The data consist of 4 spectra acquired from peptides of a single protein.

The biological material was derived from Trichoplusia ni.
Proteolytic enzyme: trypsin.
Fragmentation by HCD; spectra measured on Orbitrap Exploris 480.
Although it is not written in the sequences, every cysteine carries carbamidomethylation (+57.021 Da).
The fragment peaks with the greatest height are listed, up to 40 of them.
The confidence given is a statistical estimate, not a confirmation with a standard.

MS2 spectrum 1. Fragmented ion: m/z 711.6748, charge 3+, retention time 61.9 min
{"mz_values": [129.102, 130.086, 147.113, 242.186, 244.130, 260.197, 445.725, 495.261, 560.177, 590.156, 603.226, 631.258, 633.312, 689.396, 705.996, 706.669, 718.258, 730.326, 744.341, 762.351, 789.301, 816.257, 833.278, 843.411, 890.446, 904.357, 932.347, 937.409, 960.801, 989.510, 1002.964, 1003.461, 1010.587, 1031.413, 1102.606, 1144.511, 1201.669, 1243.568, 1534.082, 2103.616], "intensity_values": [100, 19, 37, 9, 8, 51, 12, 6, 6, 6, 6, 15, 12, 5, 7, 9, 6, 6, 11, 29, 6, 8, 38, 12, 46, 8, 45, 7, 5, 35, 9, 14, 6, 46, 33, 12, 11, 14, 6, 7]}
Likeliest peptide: KDEDDDDVVLVKEEEDLK, 0.99
Fragment ions: y1-18 at 129.102, y1-17 at 130.086, y1 at 147.113, y2-18 at 242.186, b2 at 244.130, y2 at 260.197, y7^2 at 445.725, y8^2 at 495.261, b5 at 603.226, y5 at 633.312, prec-17^3 at 705.996, b6 at 718.258, y6-18 at 744.341, y6 at 762.351, b7-17 at 816.257, b7 at 833.278, y7 at 890.446, a8 at 904.357, b8 at 932.347, b16^2 at 937.409, y8 at 989.510, y17^2 at 1002.964, y17^2+i at 1003.461, b9 at 1031.413, y9 at 1102.606, b10 at 1144.511, y10 at 1201.669, b11 at 1243.568

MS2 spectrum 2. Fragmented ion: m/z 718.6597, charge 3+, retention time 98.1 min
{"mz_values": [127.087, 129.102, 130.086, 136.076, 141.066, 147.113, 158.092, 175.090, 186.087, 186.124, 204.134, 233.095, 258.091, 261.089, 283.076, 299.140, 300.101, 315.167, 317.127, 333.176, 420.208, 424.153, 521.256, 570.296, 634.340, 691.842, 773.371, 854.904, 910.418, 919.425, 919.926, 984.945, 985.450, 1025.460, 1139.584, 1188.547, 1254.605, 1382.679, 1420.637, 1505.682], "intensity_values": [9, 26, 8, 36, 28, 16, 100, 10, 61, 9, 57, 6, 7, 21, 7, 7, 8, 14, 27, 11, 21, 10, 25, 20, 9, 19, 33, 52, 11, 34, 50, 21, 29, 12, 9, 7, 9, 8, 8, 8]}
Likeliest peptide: NAMEYYQDMRAFITSEGK, 0.99
Fragment ions: y1-18 at 129.102, y1-17 at 130.086, immonium Y at 136.076, y1 at 147.113, a2 at 158.092, b2 at 186.087, y2-18 at 186.124, y2 at 204.134, int ME-28 at 233.095, int ME at 261.089, b3-17 at 300.101, y3-18 at 315.167, b3 at 317.127, y3 at 333.176, y4 at 420.208, int MEY at 424.153, y5 at 521.256, y10^2 at 570.296, y6 at 634.340, y12^2 at 691.842, y13^2 at 773.371, y14^2 at 854.904, y15-18^2 at 910.418, y15^2 at 919.425, y15^2+i at 919.926, y16^2 at 984.945, y16^2+i at 985.450, y10 at 1139.584, y11 at 1254.605, y12 at 1382.679

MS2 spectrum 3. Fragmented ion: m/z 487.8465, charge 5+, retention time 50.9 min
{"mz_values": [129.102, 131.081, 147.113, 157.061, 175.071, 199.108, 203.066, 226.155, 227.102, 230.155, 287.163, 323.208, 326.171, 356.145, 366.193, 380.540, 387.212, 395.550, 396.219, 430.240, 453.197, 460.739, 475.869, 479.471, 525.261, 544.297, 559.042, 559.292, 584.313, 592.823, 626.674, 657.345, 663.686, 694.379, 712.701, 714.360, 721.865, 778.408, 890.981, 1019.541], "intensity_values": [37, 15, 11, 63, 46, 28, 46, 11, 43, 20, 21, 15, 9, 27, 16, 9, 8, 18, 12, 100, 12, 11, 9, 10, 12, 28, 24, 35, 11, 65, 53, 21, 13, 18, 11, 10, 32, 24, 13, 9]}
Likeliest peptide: SDPEEPPKLEEPLDERDGRVK, 0.99
Fragment ions: y1-18 at 129.102, y1 at 147.113, a2 at 175.071, int PE-28 at 199.108, b2 at 203.066, int PK at 226.155, int PE at 227.102, y4^2 at 230.155, y7^3 at 287.163, int PPK at 323.208, int PLD at 326.171, int PEE at 356.145, y10^3 at 395.550, y7^2 at 430.240, int PEEP at 453.197, y9^2 at 544.297, y10-17^2 at 584.313, y10^2 at 592.823, y16^3 at 626.674, y11^2 at 657.345, int PPKLEE at 694.379, y18^3 at 712.701, y12^2 at 721.865, y13^2 at 778.408, y15^2 at 890.981

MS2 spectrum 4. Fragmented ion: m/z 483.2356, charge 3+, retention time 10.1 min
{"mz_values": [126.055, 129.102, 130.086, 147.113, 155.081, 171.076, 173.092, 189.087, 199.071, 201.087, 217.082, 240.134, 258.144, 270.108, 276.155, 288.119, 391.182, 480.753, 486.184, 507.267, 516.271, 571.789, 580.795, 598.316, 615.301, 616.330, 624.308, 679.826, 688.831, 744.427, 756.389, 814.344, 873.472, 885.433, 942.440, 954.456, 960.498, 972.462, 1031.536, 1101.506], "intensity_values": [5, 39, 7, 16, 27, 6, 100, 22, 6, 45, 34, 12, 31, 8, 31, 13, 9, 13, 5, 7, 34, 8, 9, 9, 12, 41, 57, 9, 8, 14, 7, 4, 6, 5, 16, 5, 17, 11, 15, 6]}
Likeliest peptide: AESEASEKPKDEK, 0.99
Fragment ions: y1-18 at 129.102, y1-17 at 130.086, y1 at 147.113, a2 at 173.092, int ES-28 at 189.087, int ES-18 at 199.071, b2 at 201.087, int ES at 217.082, y2-18 at 258.144, b3-18 at 270.108, y2 at 276.155, b3 at 288.119, y3 at 391.182, y8^2 at 480.753, y9-18^2 at 507.267, y9^2 at 516.271, y10-18^2 at 571.789, y10^2 at 580.795, y5-18 at 598.316, y11-18^2 at 615.301, y5 at 616.330, y11^2 at 624.308, y12-18^2 at 679.826, y12^2 at 688.831, y6 at 744.427, y7 at 873.472, y8 at 960.498, y9 at 1031.536

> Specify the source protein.
Chromodomain-helicase-DNA-binding protein Mi-2 homolog isoform X1 (LOC113504594, A0A7E5WPT3).